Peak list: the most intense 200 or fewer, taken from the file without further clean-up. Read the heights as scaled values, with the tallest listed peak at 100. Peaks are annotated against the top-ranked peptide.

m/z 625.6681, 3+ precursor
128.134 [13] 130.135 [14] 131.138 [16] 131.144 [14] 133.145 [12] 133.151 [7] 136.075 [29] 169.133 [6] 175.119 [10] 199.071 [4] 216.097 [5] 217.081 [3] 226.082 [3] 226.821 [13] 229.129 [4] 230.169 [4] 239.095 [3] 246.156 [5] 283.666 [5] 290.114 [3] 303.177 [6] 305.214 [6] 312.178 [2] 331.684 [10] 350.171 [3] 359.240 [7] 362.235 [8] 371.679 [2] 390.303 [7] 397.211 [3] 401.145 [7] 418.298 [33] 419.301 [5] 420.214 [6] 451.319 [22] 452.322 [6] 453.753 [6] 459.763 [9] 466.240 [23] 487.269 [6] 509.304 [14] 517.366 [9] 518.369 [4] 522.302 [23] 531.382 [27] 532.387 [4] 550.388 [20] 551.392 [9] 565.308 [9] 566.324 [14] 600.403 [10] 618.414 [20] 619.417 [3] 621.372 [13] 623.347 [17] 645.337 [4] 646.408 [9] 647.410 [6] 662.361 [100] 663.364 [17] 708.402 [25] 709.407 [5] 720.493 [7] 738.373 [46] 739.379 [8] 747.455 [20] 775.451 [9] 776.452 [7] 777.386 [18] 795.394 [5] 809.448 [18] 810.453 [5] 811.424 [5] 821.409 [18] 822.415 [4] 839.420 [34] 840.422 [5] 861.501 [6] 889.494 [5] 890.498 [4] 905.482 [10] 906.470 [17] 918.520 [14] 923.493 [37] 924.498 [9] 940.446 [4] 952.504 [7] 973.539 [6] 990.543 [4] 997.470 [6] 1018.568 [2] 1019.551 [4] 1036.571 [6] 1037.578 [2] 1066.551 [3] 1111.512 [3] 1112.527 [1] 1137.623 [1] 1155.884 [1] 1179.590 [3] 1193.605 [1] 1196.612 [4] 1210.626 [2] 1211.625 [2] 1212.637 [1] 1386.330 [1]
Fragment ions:
y(1)	175.119
y(2)	246.156
y(3)	359.240
y(4)	522.302
y(5)	621.372
y(6)	708.402
y(7)	809.448
y(8)	923.493
y(9)	1036.571
y(10)	1137.623
b(1)	362.235
b(2)	509.304
b(3)	566.324
b(4)	623.347
b(5)	738.373
b(6)	839.420
b(7)	952.504
b(8)	1066.551
y(2)-NH3	229.129
y(8)-H2O	905.482
y(8)-NH3	906.470
y(9)-H2O	1018.568
y(9)-NH3	1019.551
b(6)-H2O	821.409
a(6)	811.424
internal-DT-H2O	199.071
internal-NT	216.097
internal-DT	217.081
internal-SVY	350.171
imm(Y)	136.075
cleaved tag	305.214
reporter ion	128.134
reporter ion	130.135
reporter ion	131.138
reporter ion	131.144
reporter ion	133.145
reporter ion	133.151
y(6) iso1	709.407
b(5) iso1	739.379
y(7) iso1	810.453
b(6)-H2O iso1	822.415
b(6) iso1	840.422
y(8) iso1	924.498
y(9) iso1	1037.578
Shortlist:
* [TMTpro]-GFGGDTLNTSVYIAR (almost certain)
Chemical formula: C77[13C]7H132N20[15N]2O26; Calculated mass: 1873.9859 Da; Precursor error: -1.8 ppm; Bonds covered: 14 of 14; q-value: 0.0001; Measured neutral mass: 1873.982 Da; Order not shown by the fragments: none

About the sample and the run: Enzymatic digestion was performed using trypsin. Instrument: Orbitrap Fusion Lumos.